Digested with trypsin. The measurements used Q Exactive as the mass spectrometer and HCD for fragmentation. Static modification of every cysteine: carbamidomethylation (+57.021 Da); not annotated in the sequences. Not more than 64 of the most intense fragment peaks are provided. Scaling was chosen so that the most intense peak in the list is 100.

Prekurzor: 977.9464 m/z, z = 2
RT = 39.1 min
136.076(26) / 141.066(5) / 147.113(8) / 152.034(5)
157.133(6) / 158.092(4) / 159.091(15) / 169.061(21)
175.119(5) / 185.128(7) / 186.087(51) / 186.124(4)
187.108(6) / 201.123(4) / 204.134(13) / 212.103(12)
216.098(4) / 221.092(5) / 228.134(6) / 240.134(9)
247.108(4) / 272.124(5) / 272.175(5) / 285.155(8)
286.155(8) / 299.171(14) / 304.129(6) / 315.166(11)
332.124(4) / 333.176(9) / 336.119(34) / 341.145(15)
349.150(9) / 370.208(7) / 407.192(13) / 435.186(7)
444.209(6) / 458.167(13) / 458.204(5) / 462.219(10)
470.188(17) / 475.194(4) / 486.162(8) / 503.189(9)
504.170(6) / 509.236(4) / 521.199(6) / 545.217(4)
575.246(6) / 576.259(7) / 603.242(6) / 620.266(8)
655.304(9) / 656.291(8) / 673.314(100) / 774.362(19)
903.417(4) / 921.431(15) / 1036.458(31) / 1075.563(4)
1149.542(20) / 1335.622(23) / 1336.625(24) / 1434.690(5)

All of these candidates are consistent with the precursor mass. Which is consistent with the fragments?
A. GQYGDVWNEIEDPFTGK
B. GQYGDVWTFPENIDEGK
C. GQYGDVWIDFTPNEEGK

C, namely GQYGDVWIDFTPNEEGK.

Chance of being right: 99%
Peak labels: 136.076 is imm(Y), 147.113 is y1, 158.092 is a2, 159.091 is imm(W), 169.061 is b2-NH3, 186.087 is b2, 186.124 is y2-H2O, 187.108 is y2-NH3, 204.134 is y2, 212.103 is int. PN, 221.092 is int. YG, 272.124 is int. GDV, 286.155 is int. VW, 315.166 is y3-H2O, 332.124 is b3-NH3, 333.176 is y3, 336.119 is int. YGD, 341.145 is int. PNE, 349.150 is b3, 435.186 is int. YGDV, 444.209 is y4-H2O, 458.204 is int. GDVW, 462.219 is y4, 470.188 is int. PNEE, 503.189 is b5-H2O, 504.170 is b5-NH3, 521.199 is b5, 576.259 is y5, 603.242 is b6-NH3, 620.266 is b6, 655.304 is y6-H2O, 656.291 is y6-NH3, 673.314 is y6, 774.362 is y7, 903.417 is y8-H2O, 921.431 is y8, 1036.458 is y9, 1149.542 is y10, 1335.622 is y11, 1336.625 is y11 13C, 1434.690 is y12